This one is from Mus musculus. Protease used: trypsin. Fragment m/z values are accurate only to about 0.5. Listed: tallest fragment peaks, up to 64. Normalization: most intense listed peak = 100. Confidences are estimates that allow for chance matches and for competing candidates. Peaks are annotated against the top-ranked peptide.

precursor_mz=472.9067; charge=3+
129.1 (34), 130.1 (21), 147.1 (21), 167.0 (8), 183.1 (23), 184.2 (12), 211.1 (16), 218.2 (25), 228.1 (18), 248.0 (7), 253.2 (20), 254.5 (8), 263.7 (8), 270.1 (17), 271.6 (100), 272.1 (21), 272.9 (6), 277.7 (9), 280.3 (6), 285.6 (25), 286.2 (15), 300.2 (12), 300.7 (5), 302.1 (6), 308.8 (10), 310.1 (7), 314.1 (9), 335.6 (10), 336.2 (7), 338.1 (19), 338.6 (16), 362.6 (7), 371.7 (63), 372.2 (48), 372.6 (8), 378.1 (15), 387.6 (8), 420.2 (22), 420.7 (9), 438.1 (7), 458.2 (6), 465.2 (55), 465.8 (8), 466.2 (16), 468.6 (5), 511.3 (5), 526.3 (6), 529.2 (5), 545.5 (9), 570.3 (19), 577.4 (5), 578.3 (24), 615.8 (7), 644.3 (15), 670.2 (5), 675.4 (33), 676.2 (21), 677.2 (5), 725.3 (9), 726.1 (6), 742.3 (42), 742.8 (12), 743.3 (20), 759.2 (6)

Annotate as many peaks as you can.
129.1,y1-H2O
147.1,y1
218.2,y2
253.2,b2-NH3
270.1,b2
285.6,b4^2+
314.1,b5^2+
338.1,y6^2+
371.7,b6^2+
378.1,y3
420.2,b7^2+
465.2,y4
511.3,b9-H2O^2+
570.3,b4
578.3,y5
675.4,y6
742.3,b6

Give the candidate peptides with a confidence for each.
- LRYHGDPISC(+57.02)AK [very high, 99%]

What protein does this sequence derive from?
Complement C1s-1 subcomponent (C1s1, Q8CG14), residues 285 to 296.

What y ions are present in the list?
y1, y2, y3, y4, y5 and y6.

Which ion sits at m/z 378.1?
At m/z 378.1 the ion is y3, which denotes the last 3 residues (CAK), charge 1+.

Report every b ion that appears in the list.
b2, b4, b5, b6 and b7.